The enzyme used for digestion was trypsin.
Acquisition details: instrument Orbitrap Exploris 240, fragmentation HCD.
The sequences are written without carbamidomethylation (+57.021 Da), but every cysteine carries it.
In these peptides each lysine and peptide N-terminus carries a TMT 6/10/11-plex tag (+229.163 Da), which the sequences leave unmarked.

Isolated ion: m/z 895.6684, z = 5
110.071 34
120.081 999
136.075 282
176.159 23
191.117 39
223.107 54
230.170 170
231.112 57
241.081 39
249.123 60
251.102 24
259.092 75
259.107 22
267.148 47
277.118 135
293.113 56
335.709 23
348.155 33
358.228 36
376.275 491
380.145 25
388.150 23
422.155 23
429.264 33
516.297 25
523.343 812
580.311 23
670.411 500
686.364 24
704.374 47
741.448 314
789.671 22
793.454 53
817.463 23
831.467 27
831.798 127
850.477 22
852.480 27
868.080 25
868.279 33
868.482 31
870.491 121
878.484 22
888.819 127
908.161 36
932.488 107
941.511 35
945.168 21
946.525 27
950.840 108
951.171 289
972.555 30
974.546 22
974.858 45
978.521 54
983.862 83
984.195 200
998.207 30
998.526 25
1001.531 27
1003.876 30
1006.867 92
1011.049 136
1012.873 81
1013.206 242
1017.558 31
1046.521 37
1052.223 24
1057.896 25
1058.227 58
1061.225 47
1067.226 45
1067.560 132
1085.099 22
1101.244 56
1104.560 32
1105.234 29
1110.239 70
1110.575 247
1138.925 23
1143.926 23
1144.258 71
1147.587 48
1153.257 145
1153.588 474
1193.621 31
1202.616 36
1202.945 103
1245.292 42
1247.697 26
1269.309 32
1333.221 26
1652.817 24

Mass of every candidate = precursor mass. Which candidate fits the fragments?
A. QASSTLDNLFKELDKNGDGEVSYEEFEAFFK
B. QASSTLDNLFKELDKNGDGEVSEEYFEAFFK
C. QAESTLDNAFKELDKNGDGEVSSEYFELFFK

A fits best.

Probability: 99%
Annotated peaks: 120.081 [imm. F], 136.075 [imm. Y], 223.107 [internal-SY-CO], 230.170 [cleaved tag], 241.081 [internal-EE-H2O], 249.123 [internal-EF-CO], 251.102 [internal-SY], 259.092 [internal-EE], 259.107 [internal-EF-H2O], 277.118 [internal-EF], 293.113 [internal-YE], 335.709 [y3 2+], 348.155 [internal-FEA], 358.228 [b1], 376.275 [y1], 380.145 [internal-SYE], 422.155 [internal-YEE], 429.264 [b2], 516.297 [b3], 523.343 [y2], 670.411 [y3], 686.364 [b5-H2O], 704.374 [b5], 741.448 [y4], 793.454 [b15 3+], 817.463 [b6], 831.467 [b16 3+], 850.477 [b17 3+], 852.480 [y5-H2O], 870.491 [y5], 888.819 [b18 3+], 932.488 [b7], 950.840 [b20 3+], 951.171 [b20 3+ iso1], 983.862 [b21 3+], 984.195 [b21 3+ iso1], 1011.049 [b14 2+], 1012.873 [b22 3+], 1013.206 [b22 3+ iso1], 1017.558 [y6], 1046.521 [b8], 1067.226 [b23 3+], 1067.560 [b23 3+ iso1], 1110.239 [b24 3+], 1110.575 [b24 3+ iso1], 1153.257 [b25 3+], 1153.588 [b25 3+ iso1], 1245.292 [b27 3+]